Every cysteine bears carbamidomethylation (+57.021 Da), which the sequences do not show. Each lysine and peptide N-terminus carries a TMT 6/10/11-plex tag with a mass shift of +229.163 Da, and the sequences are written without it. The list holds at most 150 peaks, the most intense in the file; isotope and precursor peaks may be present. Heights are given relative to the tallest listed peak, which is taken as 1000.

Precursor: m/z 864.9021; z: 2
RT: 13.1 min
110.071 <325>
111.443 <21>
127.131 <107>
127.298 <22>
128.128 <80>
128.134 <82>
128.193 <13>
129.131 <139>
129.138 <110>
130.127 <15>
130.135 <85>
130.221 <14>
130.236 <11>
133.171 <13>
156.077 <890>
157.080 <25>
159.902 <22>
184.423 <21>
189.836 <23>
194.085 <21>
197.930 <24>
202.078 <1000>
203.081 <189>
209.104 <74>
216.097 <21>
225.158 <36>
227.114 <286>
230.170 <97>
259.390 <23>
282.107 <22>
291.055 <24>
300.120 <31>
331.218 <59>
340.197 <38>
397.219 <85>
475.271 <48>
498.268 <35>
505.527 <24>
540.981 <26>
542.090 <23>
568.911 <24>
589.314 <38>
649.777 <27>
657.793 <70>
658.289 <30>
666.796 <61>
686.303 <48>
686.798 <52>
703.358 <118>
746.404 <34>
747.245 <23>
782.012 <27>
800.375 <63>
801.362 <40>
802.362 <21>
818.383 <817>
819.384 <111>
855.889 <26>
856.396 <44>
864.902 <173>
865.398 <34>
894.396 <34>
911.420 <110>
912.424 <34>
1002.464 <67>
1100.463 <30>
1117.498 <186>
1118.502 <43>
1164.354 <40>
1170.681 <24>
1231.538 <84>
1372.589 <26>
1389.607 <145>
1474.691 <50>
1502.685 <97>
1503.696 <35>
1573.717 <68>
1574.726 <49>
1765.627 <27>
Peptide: TGSNNDPSDNTGLAH
Reliability: firm
Formula: C66[13C]4H110N21[15N]O29 | Precursor error: -1.0 ppm | Explained intensity: 71% | Observed mass: 1727.790 Da | Termini: one end was not made by the enzyme | Order taken from the database: G2-S3, P7-S8
Interpreted peaks: 110.071 is immonium H; 127.131 is tag reporter; 128.128 is tag reporter; 128.134 is tag reporter; 129.131 is tag reporter; 129.138 is tag reporter; 130.127 is tag reporter; 130.135 is tag reporter; 156.077 is y1; 157.080 is y1+i; 209.104 is y2-H2O; 216.097 is NT internal; 227.114 is y2; 230.170 is tag ion; 282.107 is DPS-H2O internal; 300.120 is DPS internal; 331.218 is b1; 340.197 is y3; 397.219 is y4; 475.271 is b3; 498.268 is y5; 589.314 is b4; 703.358 is b5; 800.375 is b6-H2O; 801.362 is b6-NH3; 802.362 is b6-NH3+i; 818.383 is b6; 819.384 is b6+i; 856.396 is precursor-NH3^2; 864.902 is precursor^2; 865.398 is precursor^2+i; 894.396 is y9-NH3; 911.420 is y9; 912.424 is y9+i; 1002.464 is b8; 1100.463 is b9-NH3; 1117.498 is b9; 1118.502 is b9+i; 1231.538 is b10; 1372.589 is b12-NH3; 1389.607 is b12; 1474.691 is a13; 1502.685 is b13; 1503.696 is b13+i; 1573.717 is b14; 1574.726 is b14+i

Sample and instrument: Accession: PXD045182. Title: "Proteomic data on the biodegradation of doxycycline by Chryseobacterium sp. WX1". The sample was prepared from Chryseobacterium sp. P567. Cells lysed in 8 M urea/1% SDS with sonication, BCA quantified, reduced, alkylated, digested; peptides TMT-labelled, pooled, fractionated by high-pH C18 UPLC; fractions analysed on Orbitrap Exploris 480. The sample: strain: WX1; material: cells; time: 24 h; medium: doxycycline degradation medium. The digestion used trypsin. Which instrument and fragmentation? Orbitrap Exploris 480 and HCD.